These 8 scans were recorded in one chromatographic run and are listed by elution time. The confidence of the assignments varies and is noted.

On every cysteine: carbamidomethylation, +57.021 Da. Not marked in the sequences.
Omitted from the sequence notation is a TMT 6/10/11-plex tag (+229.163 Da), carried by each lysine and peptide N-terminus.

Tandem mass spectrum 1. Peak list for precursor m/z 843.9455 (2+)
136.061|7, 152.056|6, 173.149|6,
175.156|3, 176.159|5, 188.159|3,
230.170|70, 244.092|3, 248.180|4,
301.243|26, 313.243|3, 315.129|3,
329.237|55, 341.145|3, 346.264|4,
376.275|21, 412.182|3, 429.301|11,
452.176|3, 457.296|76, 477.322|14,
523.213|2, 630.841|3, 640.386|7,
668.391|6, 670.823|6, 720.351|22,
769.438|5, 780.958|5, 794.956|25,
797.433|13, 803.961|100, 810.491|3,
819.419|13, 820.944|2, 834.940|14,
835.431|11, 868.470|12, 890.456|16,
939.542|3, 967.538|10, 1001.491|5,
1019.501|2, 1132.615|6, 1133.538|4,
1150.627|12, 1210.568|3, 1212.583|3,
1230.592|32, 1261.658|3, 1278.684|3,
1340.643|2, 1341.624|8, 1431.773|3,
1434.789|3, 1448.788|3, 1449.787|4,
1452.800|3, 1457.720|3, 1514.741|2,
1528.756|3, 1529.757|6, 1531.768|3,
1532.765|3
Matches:
1. VQPNEAVY[+79.9663]TK - 0.99
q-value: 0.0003
Taxon: Homo sapiens
Observed mass: 1685.876 Da
Annotated peaks: 230.170 [tag ion], 244.092 [int NE], 301.243 [a1], 315.129 [int NEA], 329.237 [b1], 341.145 [int PNE], 376.275 [y1], 412.182 [int PNEA], 429.301 [a2], 457.296 [b2], 477.322 [y2], 668.391 [b4], 670.823 [y9-18^2+], 720.351 [y3], 769.438 [a5], 794.956 [precursor-98^2+], 797.433 [b5], 819.419 [y4], 834.940 [precursor-18^2+], 835.431 [precursor-17^2+], 868.470 [b6], 890.456 [y5], 939.542 [a7], 967.538 [b7], 1001.491 [y6-18], 1019.501 [y6], 1133.538 [y7], 1210.568 [b8], 1212.583 [y8-18], 1230.592 [y8], 1340.643 [y9-18], 1341.624 [y9-17]

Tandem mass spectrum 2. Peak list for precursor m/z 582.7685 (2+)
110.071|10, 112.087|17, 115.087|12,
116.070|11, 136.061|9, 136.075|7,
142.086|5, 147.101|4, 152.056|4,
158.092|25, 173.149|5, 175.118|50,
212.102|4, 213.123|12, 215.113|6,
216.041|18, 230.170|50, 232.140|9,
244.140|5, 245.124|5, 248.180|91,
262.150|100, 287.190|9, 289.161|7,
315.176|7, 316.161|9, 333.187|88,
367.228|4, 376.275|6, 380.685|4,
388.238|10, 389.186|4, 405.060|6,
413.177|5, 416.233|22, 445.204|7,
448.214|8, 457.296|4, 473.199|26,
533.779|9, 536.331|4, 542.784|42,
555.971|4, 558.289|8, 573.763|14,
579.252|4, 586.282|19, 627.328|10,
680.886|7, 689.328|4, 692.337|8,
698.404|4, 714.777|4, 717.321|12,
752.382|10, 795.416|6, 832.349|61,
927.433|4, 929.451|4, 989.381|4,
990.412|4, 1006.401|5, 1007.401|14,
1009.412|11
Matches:
1. Y[+79.9663]LMDTGR - 0.99
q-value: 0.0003
Taxon: Homo sapiens
Observed mass: 1163.522 Da
Annotated peaks: 112.087 [Imm-R-17], 136.075 [Imm-Y], 158.092 [y1-17], 175.118 [y1], 215.113 [y2-17], 216.041 [Imm-Y(ph)], 230.170 [tag ion], 232.140 [y2], 315.176 [y3-18], 316.161 [y3-17], 333.187 [y3], 445.204 [a1], 448.214 [y4], 473.199 [b1], 533.779 [precursor-98^2+], 558.289 [a2], 573.763 [precursor-18^2+], 579.252 [y5], 586.282 [b2], 689.328 [a3], 692.337 [y6], 717.321 [b3], 832.349 [b4], 990.412 [b6]

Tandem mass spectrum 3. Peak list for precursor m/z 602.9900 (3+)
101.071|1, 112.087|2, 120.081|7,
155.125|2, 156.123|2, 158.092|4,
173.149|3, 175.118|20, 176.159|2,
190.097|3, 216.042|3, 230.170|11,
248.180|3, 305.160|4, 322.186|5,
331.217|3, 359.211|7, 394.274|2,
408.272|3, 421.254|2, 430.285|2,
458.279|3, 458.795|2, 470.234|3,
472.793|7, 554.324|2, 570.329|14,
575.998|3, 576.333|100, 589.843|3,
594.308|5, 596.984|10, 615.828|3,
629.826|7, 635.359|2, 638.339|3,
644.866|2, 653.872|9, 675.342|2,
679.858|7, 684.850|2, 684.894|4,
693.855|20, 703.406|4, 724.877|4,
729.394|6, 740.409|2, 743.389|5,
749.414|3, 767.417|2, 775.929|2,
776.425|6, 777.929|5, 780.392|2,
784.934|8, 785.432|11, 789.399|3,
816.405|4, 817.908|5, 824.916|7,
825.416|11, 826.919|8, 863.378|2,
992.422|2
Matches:
1. EVKEY[+79.9663]AQVFR - 0.99
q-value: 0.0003
Observed mass: 1805.948 Da
Annotated peaks: 101.071 [Imm-Q], 112.087 [Imm-R-17], 120.081 [Imm-F], 158.092 [y1-17], 175.118 [y1], 216.042 [Imm-Y(ph)], 230.170 [tag ion], 305.160 [y2-17], 322.186 [y2], 331.217 [a1], 359.211 [b1], 408.272 [b3^2+], 421.254 [y3], 430.285 [a2], 458.279 [b2], 472.793 [b4^2+], 570.329 [precursor-98^3+], 594.308 [b5^2+], 596.984 [precursor-18^3+], 629.826 [b6^2+], 675.342 [y8^2+], 684.850 [b7-18^2+], 693.855 [b7^2+], 724.877 [y9^2+], 743.389 [b8^2+], 863.378 [y6], 992.422 [y7]

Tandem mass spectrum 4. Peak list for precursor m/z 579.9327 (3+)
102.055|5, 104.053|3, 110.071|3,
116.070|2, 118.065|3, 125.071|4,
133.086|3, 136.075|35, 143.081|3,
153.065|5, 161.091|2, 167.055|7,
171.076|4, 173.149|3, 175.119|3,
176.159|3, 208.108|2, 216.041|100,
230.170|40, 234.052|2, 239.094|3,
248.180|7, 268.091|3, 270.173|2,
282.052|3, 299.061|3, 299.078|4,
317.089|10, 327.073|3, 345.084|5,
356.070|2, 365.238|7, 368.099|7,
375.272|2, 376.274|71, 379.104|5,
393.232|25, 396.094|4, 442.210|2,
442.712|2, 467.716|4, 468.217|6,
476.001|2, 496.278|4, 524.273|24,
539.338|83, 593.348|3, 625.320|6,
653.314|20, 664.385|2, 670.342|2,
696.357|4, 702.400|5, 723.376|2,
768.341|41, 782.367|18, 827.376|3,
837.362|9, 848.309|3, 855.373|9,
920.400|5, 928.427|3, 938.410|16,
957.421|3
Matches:
1. YMEDSTY[+79.9663]YK - 0.95
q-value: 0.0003
Taxon: Homo sapiens
Observed mass: 1736.776 Da
Annotated peaks: 102.055 [Imm-E], 104.053 [Imm-M], 136.075 [Imm-Y], 216.041 [Imm-Y(ph)], 230.170 [tag ion], 270.173 [y2^2+], 317.089 [int TY[+79.9663]-28], 327.073 [int TY[+79.9663]-18], 345.084 [int TY[+79.9663]], 365.238 [a1], 376.274 [y1], 393.232 [b1], 442.210 [y4^2+], 442.712 [y4^2+ isotope], 496.278 [a2], 524.273 [b2], 539.338 [y2], 625.320 [a3], 653.314 [b3], 768.341 [b4], 782.367 [y3], 827.376 [a5], 837.362 [b5-18], 855.373 [b5], 938.410 [b6-18]

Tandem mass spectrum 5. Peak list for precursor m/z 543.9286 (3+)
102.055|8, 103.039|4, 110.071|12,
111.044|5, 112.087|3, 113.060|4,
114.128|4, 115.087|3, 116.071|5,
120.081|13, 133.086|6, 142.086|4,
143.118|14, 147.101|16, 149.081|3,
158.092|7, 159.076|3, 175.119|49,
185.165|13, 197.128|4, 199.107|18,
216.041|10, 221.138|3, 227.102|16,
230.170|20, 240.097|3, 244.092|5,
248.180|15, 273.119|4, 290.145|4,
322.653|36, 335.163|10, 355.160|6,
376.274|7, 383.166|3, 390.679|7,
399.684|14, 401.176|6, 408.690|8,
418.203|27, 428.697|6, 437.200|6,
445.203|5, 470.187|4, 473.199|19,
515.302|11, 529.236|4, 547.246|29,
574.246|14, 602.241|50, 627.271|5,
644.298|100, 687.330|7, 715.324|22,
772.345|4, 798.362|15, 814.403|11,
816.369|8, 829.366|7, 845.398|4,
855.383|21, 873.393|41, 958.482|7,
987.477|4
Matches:
1. Y[+79.9663]ELTGLPEQDR - 0.99
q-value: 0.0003
Taxon: Homo sapiens
Observed mass: 1628.764 Da
Annotated peaks: 102.055 [Imm-E], 112.087 [Imm-R-17], 158.092 [y1-17], 159.076 [int TG], 175.119 [y1], 199.107 [int PE-28], 216.041 [Imm-Y(ph)], 227.102 [int PE], 230.170 [tag ion], 244.092 [int QD], 273.119 [y2-17], 290.145 [y2], 322.653 [y5^2+], 355.160 [int PEQ], 401.176 [y3-17], 418.203 [y3], 445.203 [a1], 470.187 [int PEQD], 473.199 [b1], 529.236 [y4-18], 547.246 [y4], 574.246 [a2], 602.241 [b2], 627.271 [y5-17], 644.298 [y5], 687.330 [a3], 715.324 [b3], 798.362 [b4-18], 814.403 [y7], 816.369 [b4], 845.398 [a5], 855.383 [b5-18], 873.393 [b5]

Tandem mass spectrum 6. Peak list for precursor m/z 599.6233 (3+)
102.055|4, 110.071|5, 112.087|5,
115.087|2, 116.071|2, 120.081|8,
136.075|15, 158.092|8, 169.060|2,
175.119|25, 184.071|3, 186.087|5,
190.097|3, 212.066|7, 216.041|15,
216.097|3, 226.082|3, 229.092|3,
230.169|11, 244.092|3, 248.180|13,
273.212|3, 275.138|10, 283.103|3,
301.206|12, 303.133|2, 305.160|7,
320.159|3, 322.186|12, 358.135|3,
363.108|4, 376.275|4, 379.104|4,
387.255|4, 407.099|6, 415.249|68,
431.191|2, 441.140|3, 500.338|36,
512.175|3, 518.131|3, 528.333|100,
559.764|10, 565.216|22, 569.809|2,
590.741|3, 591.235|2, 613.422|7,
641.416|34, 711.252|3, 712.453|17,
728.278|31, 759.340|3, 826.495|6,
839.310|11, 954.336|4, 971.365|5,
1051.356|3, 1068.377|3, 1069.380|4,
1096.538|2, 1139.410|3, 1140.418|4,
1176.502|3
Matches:
1. ANLLANNEYY[+79.9663]FR - 0.95
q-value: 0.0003
Taxon: Homo sapiens
Observed mass: 1795.848 Da
Annotated peaks: 102.055 [Imm-E], 112.087 [Imm-R-17], 120.081 [Imm-F], 136.075 [Imm-Y], 158.092 [y1-17], 175.119 [y1], 186.087 [int AN], 216.041 [Imm-Y(ph)], 216.097 [int NE-28], 226.082 [int NE-18], 229.092 [int NN], 230.169 [tag ion], 244.092 [int NE], 273.212 [a1], 301.206 [b1], 305.160 [y2-17], 322.186 [y2], 358.135 [int NNE], 379.104 [int YY[+79.9663]-28], 387.255 [a2], 407.099 [int YY[+79.9663]], 415.249 [b2], 500.338 [a3], 528.333 [b3], 565.216 [y3], 613.422 [a4], 641.416 [b4], 711.252 [y4-17], 712.453 [b5], 728.278 [y4], 826.495 [b6], 839.310 [y5-18], 954.336 [y6-17], 971.365 [y6], 1068.377 [y7-17], 1139.410 [y8-17]

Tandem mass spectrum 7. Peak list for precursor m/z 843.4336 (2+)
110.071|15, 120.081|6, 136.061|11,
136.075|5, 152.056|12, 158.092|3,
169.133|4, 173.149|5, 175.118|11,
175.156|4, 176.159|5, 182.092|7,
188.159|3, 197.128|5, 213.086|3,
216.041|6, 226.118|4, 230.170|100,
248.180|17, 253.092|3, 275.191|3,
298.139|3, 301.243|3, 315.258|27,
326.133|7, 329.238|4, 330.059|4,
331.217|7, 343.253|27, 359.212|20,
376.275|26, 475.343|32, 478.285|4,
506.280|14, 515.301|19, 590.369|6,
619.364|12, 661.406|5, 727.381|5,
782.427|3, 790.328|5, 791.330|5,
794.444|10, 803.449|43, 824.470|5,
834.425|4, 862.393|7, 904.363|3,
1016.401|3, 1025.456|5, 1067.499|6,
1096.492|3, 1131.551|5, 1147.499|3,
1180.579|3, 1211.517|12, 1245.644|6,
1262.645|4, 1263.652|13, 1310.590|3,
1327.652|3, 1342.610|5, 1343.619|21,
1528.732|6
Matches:
1. EFIY[+79.9663]YADVK - 0.98
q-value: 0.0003
Observed mass: 1684.853 Da
Annotated peaks: 120.081 [Imm-F], 136.075 [Imm-Y], 216.041 [Imm-Y(ph)], 230.170 [tag ion], 331.217 [a1], 359.212 [b1], 376.275 [y1], 475.343 [y2], 478.285 [a2], 506.280 [b2], 590.369 [y3], 619.364 [b3], 661.406 [y4], 794.444 [precursor-98^2+], 824.470 [y5], 834.425 [precursor-18^2+], 862.393 [b4], 1025.456 [b5], 1067.499 [y6], 1096.492 [b6], 1180.579 [y7], 1211.517 [b7], 1310.590 [b8], 1327.652 [y8]

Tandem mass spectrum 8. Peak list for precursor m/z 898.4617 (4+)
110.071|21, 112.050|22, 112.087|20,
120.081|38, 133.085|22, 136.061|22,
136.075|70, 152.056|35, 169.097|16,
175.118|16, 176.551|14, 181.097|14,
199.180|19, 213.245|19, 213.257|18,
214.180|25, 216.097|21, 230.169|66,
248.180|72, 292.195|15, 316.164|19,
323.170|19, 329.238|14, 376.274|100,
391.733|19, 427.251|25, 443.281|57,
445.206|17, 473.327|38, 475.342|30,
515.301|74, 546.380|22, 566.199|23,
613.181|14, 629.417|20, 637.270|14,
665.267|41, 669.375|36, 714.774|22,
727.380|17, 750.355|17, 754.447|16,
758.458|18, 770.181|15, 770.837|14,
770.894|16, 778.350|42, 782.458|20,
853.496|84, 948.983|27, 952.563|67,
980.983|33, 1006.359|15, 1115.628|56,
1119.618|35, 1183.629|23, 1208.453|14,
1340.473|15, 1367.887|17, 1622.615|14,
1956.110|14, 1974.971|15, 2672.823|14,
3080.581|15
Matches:
1. NVPEIAVYPAFEAPPQY[+79.9663]VLPTYEM[+15.9949]AVK - 0.80
2. NVPEIAVYPAFEAPPQYVLPTY[+79.9663]EM[+15.9949]AVK - 0.10
Localization is not certain.
Taxon: Homo sapiens
Observed mass: 3589.818 Da
Annotated peaks for the first candidate: 120.081 [Imm-F], 136.075 [Imm-Y], 230.169 [tag ion], 316.164 [int PAF], 323.170 [int PPQ], 376.274 [y1], 443.281 [b2], 445.206 [int PAFE], 475.342 [y2], 546.380 [y3], 566.199 [int PPQY[+79.9663]], 629.417 [y4-64], 665.267 [int PPQY[+79.9663]V], 669.375 [b4], 758.458 [y5-64], 778.350 [int PPQY[+79.9663]VL], 782.458 [b5], 853.496 [b6], 948.983 [y14-64^2+], 952.563 [b7], 980.983 [y14^2+], 1115.628 [b8], 1119.618 [y8-64], 1183.629 [y8]

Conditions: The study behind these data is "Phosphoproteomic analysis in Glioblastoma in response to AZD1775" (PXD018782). Origin (species): Homo sapiens. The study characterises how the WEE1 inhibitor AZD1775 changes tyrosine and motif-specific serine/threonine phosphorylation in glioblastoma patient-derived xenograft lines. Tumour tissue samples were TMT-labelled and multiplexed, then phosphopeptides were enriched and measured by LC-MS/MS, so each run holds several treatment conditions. The sample: strain: patient-derived xenograft line GBM12; material: glioblastoma xenograft tumour tissue; health: glioblastoma; method: TMT10plex labelling. The protease here was trypsin. Ion dissociation was performed by HCD.